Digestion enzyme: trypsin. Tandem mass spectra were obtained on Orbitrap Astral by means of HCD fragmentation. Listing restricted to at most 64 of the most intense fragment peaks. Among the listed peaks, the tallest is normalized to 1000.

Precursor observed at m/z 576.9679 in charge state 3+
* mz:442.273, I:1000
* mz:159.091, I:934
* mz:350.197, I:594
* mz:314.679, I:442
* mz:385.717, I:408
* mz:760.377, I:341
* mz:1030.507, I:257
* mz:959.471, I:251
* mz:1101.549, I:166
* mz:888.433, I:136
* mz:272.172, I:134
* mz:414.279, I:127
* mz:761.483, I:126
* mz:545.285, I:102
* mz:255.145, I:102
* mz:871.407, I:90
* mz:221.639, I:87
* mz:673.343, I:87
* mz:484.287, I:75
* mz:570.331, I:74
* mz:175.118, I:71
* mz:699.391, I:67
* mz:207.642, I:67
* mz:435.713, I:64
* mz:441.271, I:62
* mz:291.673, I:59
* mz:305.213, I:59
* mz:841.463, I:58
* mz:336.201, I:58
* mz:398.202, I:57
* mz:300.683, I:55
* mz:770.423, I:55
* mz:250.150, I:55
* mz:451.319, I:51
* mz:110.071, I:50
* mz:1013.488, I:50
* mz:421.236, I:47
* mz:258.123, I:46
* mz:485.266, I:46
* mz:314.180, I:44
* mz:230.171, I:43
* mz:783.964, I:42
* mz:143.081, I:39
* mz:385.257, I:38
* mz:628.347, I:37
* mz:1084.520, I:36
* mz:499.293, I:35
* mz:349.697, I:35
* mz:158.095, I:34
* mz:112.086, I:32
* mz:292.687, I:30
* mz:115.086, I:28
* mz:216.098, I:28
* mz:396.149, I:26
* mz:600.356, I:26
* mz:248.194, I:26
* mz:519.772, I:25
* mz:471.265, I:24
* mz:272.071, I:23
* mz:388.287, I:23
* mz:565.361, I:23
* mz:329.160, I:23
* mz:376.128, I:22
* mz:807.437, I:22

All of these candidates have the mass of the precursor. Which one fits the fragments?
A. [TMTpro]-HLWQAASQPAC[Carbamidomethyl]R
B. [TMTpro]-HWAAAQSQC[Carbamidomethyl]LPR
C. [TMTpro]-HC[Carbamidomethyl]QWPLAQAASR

Final answer: B, [TMTpro]-HWAAAQSQC[Carbamidomethyl]LPR.

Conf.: near certain, 99%
Fragment ions:
b1	442.273
immonium W	159.091
b3^2	350.197
b2^2	314.679
b4^2	385.717
y6	760.377
y9	1030.507
y8	959.471
y10	1101.549
y7	888.433
y2	272.172
a1	414.279
y4	545.285
y2-NH3	255.145
y7-NH3	871.407
b1^2	221.639
y5	673.343
y1	175.118
b3	699.391
y7-H2O^2	435.713
intact tag	305.213
b5	841.463
b4	770.423
immonium H	110.071
y9-NH3	1013.488
b5^2	421.236
int. WA	258.123
b6^2	485.266
int. AA	143.081
y3	385.257
b2	628.347
y10-NH3	1084.520
immonium R-NH3	112.086
int. AA-CO	115.086
int. QS	216.098
a2	600.356
b7-H2O^2	519.772
int. WAA	329.160
int. SQC[Carbamidomethyl]	376.128